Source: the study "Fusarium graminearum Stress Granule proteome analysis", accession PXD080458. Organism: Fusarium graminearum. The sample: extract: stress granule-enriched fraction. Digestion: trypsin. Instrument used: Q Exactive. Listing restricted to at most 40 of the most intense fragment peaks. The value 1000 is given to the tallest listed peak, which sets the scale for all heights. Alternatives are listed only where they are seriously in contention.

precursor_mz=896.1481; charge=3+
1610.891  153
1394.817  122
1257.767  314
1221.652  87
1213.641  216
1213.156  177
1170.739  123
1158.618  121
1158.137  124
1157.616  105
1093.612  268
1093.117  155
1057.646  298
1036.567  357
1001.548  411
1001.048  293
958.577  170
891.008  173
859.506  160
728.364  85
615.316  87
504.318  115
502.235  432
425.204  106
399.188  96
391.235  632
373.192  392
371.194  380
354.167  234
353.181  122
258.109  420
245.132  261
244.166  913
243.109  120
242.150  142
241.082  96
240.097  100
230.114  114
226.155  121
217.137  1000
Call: MIQELAGYGIDTHSIVVNQLLFPK 99%
Modifications: none
Explained intensity: 89%
Cleavages seen: 16 of 23
Protein: ArsA/GET3 Anion-transporting ATPase-like domain-containing protein (FUG_LOCUS179131, A0A2H3H172)
Species: Gibberella zeae
Neutral mass: 2685.422 Da
Labelled peaks: [(217.14, "a2"), (226.16, "y2-H2O"), (230.11, "int. QE-CO"), (240.10, "int. QE-H2O"), (242.15, "int. IQ"), (243.11, "int. NQ"), (244.17, "y2"), (245.13, "b2"), (258.11, "int. QE"), (353.18, "int. IQE-H2O"), (371.19, "int. IQE"), (373.19, "b3"), (391.24, "y3"), (502.24, "b4"), (504.32, "y4"), (615.32, "b5"), (859.51, "y7"), (891.01, "y16++"), (958.58, "y8"), (1001.05, "y18++"), (1001.55, "y18++ M+1"), (1036.57, "y19++"), (1057.65, "y9"), (1093.12, "y20++"), (1093.61, "y20++ M+1"), (1157.62, "y21++"), (1170.74, "y10"), (1213.64, "b22-NH3++"), (1221.65, "y22++"), (1257.77, "y11"), (1394.82, "y12"), (1610.89, "y14")]